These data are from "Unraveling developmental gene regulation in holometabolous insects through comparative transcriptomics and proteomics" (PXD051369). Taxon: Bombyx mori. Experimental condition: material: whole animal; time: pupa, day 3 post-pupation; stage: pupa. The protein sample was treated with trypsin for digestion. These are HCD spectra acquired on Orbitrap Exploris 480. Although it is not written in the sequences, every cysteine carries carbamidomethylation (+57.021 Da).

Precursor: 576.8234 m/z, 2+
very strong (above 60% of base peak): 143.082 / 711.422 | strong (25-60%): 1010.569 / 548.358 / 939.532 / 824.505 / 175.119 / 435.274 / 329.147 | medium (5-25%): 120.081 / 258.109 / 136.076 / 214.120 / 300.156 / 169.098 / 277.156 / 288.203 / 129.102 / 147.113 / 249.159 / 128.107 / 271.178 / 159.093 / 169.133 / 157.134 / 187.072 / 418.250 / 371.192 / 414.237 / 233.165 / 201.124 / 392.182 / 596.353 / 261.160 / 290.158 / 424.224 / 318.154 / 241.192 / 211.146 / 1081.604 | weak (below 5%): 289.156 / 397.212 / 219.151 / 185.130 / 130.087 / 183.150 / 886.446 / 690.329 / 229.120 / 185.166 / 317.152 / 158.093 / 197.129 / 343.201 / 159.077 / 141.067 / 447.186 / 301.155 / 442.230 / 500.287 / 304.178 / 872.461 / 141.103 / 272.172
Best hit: AAADLYLFLR
Probability correct: 99%
Other contenders: none found
Molecular formula: C55H85N13O14 | Calculated mass: 1151.6339 Da | Mass error: -1.4 ppm | Share of listed intensity explained: 81% | Cleavages seen: 9 of 9 | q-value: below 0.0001 | Measured neutral mass: 1151.632 Da
Labelled peaks: 120.08 imm. F | 136.08 imm. Y | 143.08 b2 | 158.09 y1-17 | 159.08 internal AD-28 | 175.12 y1 | 187.07 internal AD | 201.12 internal DL-28 | 214.12 b3 | 229.12 internal DL | 233.17 internal LF-28 | 249.16 internal LY-28 | 258.11 internal AAD | 261.16 internal LF | 271.18 y2-17 | 277.16 internal LY | 288.20 y2 | 300.16 internal ADL | 329.15 b4 | 371.19 internal AADL | 392.18 internal DLY | 414.24 a5 | 418.25 y3-17 | 424.22 b5-18 | 435.27 y3 | 442.23 b5 | 548.36 y4 | 711.42 y5 | 824.51 y6 | 939.53 y7 | 1010.57 y8 | 1081.60 y9